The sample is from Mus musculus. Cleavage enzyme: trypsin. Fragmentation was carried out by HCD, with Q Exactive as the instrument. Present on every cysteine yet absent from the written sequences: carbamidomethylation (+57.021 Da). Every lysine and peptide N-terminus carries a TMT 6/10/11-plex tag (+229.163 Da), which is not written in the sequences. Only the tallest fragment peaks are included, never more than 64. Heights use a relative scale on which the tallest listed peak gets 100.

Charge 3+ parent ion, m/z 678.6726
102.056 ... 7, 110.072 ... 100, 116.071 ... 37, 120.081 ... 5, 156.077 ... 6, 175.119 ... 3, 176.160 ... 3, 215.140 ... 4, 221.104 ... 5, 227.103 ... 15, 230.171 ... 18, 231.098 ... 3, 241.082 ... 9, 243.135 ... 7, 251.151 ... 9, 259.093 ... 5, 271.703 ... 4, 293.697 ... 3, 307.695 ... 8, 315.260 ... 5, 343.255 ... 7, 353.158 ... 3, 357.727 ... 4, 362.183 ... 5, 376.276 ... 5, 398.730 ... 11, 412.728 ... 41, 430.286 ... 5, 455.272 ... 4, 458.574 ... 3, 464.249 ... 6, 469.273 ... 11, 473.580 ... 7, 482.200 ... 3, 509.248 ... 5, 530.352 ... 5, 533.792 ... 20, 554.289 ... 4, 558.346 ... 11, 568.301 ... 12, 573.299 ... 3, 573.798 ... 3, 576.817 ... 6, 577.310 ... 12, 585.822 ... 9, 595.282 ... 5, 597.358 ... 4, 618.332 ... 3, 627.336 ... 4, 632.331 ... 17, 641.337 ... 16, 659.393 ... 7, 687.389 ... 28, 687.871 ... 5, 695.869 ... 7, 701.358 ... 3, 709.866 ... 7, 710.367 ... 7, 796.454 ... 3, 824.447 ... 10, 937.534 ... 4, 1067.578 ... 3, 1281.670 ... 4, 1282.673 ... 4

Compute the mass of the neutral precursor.
M = (m/z − 1.00728) × 3 = 2032.996 Da.

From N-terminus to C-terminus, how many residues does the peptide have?
The peptide is 15 residues long.

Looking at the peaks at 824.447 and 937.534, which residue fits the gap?
The gap equals 113.087 and corresponds to leucine or isoleucine (L/I), which has a residue mass of 113.084.

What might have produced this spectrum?
LSQEHLESQHLEEEP [confident]

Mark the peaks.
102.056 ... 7 imm(E), 110.072 ... 100 imm(H), 116.071 ... 37 y1, 120.081 ... 5 none, 156.077 ... 6 none, 175.119 ... 3 none, 176.160 ... 3 none, 215.140 ... 4 int(LE-CO), 221.104 ... 5 none, 227.103 ... 15 y2-H2O, 230.171 ... 18 cleaved tag, 231.098 ... 3 int(EE-CO), 241.082 ... 9 int(EE-H2O), 243.135 ... 7 int(LE), 251.151 ... 9 int(HL), 259.093 ... 5 int(EE), 271.703 ... 4 none, 293.697 ... 3 none, 307.695 ... 8 none, 315.260 ... 5 a1, 343.255 ... 7 b1, 353.158 ... 3 int(SQH), 357.727 ... 4 none, 362.183 ... 5 none, 376.276 ... 5 none, 398.730 ... 11 none, 412.728 ... 41 b5 2+, 430.286 ... 5 b2, 455.272 ... 4 none, 458.574 ... 3 none, 464.249 ... 6 none, 469.273 ... 11 b6 2+, 473.580 ... 7 none, 482.200 ... 3 int(SQEH), 509.248 ... 5 none, 530.352 ... 5 a3, 533.792 ... 20 b7 2+, 554.289 ... 4 none, 558.346 ... 11 b3, 568.301 ... 12 b8-H2O 2+, 573.299 ... 3 none, 573.798 ... 3 none, 576.817 ... 6 none, 577.310 ... 12 b8 2+, 585.822 ... 9 none, 595.282 ... 5 none, 597.358 ... 4 none, 618.332 ... 3 none, 627.336 ... 4 none, 632.331 ... 17 b9-H2O 2+, 641.337 ... 16 b9 2+, 659.393 ... 7 a4, 687.389 ... 28 b4, 687.871 ... 5 none, 695.869 ... 7 none, 701.358 ... 3 b10-NH3 2+, 709.866 ... 7 b10 2+, 710.367 ... 7 b10 2+ isotope, 796.454 ... 3 a5, 824.447 ... 10 b5, 937.534 ... 4 b6, 1067.578 ... 3 none, 1281.670 ... 4 b9, 1282.673 ... 4 b9 isotope

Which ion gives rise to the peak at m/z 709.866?
The ion b10 2+ gives the peak at m/z 709.866; it corresponds to the first 10 residues (LSQEHLESQH), charge 2+.

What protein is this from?
von Hippel-Lindau disease tumor suppressor (Vhl, P40338), residues 167 to 181.